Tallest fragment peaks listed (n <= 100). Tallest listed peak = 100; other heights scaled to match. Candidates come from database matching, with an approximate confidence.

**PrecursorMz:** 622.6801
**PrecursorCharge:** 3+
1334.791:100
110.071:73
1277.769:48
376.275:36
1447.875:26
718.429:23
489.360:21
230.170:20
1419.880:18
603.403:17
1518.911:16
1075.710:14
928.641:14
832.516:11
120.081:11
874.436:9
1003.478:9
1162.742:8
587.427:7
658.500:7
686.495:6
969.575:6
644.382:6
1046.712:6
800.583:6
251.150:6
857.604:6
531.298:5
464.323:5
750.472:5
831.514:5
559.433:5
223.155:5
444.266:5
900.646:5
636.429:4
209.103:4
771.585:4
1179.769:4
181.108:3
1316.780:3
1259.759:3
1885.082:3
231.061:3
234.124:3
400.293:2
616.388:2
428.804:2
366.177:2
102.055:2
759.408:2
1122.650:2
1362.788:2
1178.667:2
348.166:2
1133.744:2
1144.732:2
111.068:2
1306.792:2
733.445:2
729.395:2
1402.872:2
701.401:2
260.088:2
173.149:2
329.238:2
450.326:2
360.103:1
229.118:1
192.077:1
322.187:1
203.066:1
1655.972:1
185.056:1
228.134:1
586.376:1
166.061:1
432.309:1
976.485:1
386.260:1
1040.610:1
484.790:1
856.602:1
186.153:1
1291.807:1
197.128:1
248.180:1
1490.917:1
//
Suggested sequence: [TMT6plex]-VDSLN[Deamidated]DEINFLK[TMT6plex]
Match confidence: very strong
Other contenders: n/a
Mods: a TMT 6/10/11-plex tag on the N-terminus, deamidation on N5 and a TMT 6/10/11-plex tag on K12
Elemental formula: C78[13C]8H138N16[15N]2O27
Calculated mass: 1865.0188 Da
Error: -0.2 ppm
Matched intensity: 21%
Bonds covered: 11 of 11
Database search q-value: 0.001
Organism: Homo sapiens
Annotated peaks: 376.275 = y1, 489.360 = y2, 230.170 = intact tag, 120.081 = immonium F, 874.436 = b6, 1003.478 = b7, 644.382 = b4, 531.298 = b3, 750.472 = y4, 444.266 = b2, 636.429 = y3, 616.388 = a4, 102.055 = immonium E, 759.408 = b5, 733.445 = y4-NH3, 329.238 = b1

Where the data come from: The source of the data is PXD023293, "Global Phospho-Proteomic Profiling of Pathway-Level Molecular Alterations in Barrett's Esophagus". This one is from Homo sapiens. Conditions of this sample: material: esophageal biopsy; multiplexed: Barrett's esophagus, paired adjacent normal and non-Barrett's control biopsies. Proteolytic enzyme: trypsin. Recorded on Q Exactive HF-X. Fragments with a clear isotope pattern were recalculated as singly charged ions.